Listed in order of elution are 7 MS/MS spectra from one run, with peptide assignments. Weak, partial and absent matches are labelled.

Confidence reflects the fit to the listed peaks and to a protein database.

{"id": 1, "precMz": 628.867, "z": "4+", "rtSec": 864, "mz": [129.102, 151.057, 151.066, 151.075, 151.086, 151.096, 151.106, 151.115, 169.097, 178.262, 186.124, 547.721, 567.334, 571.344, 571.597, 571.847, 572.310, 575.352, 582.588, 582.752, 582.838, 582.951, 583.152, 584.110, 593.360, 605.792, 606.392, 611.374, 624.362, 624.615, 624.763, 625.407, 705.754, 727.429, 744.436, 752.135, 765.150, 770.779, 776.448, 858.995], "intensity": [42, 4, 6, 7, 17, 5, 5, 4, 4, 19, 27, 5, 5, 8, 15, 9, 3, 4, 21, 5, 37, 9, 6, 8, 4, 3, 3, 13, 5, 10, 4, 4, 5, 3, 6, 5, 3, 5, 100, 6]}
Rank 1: none found
Precursor neutral mass: 2511.439 Da

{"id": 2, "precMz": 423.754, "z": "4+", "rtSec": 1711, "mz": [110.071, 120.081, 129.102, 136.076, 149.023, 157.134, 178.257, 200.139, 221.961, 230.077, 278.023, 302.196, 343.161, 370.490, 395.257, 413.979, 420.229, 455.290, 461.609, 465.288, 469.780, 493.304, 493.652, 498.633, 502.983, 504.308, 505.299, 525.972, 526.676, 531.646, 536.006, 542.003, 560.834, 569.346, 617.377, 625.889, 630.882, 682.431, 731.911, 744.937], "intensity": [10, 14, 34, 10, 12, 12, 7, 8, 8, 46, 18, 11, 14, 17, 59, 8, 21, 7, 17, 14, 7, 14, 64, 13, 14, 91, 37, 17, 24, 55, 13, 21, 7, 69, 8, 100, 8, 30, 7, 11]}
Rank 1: VDNIIKAAPRKRVPD 99%
Calculated monoisotopic mass: 1690.9842 Da; Explained intensity: 36%; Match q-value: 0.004; Organism: Homo sapiens; Precursor neutral mass: 1690.987 Da
Fragment annotation: 625.889 y11++, 569.346 y10++, 531.646 y14+++, 505.299 y9++, 682.431 y12++, 493.304 y13+++, 343.161 internal-DNI, 617.377 y11-NH3++, 560.834 y10-NH3++, 469.780 y8++, 455.290 y12+++

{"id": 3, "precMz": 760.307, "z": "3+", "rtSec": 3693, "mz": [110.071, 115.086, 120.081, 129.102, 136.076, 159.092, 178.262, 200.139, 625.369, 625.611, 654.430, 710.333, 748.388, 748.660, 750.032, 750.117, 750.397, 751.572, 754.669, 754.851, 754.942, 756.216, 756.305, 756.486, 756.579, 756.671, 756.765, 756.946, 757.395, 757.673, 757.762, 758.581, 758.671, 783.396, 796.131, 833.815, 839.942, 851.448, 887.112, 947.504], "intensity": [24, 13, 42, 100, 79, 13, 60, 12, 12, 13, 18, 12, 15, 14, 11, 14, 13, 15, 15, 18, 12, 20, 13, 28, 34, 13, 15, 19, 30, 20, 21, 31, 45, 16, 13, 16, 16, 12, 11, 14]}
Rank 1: unknown
Precursor neutral mass: 2277.899 Da

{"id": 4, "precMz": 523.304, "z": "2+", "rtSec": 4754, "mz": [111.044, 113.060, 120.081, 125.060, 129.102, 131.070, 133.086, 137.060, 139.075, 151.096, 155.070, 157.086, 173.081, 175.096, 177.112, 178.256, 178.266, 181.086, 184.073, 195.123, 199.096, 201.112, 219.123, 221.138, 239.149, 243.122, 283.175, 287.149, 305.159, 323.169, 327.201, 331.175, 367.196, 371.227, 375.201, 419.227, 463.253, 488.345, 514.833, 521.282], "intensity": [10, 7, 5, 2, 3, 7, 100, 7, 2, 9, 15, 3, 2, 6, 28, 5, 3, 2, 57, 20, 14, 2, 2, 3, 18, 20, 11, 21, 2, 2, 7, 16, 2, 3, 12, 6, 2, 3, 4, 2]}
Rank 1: no confident match
Precursor neutral mass: 1044.593 Da

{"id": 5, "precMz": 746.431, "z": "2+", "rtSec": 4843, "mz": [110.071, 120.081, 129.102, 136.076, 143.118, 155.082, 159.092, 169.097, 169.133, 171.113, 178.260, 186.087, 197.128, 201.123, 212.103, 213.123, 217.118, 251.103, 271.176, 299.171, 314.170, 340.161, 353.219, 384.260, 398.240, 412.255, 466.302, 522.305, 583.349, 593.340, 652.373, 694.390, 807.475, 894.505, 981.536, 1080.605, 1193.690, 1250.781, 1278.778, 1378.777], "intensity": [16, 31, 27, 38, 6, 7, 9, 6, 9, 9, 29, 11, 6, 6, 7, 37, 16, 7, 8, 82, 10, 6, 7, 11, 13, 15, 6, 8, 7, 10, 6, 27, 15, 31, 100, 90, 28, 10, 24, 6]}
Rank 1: IGQIVSSITASLRF 99%
Calculated monoisotopic mass: 1490.8457 Da; Explained intensity: 64%; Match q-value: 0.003; Precursor neutral mass: 1490.847 Da
Fragment annotation: 981.536 y9, 1080.605 y10, 299.171 b3, 120.081 imm F, 894.505 y8, 1193.690 y11, 694.390 y6, 807.475 y7, 412.255 b4, 398.240 internal-GQIV, 384.260 a4, 186.087 internal-GQ, 593.340 y5, 171.113 b2, 522.305 y4, 271.176 a3, 143.118 a2, 201.123 internal-SI, 652.373 y12-H2O++, 1378.777 y13

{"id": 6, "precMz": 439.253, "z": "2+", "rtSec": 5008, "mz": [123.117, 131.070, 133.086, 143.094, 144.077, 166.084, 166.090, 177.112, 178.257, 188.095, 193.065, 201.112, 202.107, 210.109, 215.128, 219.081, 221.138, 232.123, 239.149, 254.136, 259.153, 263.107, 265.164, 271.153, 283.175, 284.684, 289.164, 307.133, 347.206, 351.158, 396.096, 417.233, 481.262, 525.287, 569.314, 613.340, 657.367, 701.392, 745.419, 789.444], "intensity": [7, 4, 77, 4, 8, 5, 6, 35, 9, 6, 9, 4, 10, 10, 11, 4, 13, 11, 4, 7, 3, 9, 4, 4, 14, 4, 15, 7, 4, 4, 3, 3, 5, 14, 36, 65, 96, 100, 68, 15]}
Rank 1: unknown
Precursor neutral mass: 876.491 Da

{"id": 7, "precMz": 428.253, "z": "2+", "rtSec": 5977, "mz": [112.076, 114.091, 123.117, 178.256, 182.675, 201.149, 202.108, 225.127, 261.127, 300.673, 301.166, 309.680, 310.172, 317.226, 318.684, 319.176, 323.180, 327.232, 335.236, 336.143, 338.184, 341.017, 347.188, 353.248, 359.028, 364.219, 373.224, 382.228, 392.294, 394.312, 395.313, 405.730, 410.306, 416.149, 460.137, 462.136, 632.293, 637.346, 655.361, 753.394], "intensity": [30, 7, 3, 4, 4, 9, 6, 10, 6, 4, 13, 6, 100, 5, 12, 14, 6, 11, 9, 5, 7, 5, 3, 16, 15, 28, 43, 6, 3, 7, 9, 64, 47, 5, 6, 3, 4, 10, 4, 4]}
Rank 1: no peptide assigned
Precursor neutral mass: 854.491 Da

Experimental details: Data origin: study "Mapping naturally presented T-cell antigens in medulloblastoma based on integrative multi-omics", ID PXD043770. Sample organism: Homo sapiens. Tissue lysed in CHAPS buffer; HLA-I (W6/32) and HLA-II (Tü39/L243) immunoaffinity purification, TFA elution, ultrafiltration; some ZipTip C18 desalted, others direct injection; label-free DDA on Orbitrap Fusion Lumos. Undigested sample; no protease applied. Fragmentation by HCD; spectra measured on Orbitrap Fusion Lumos.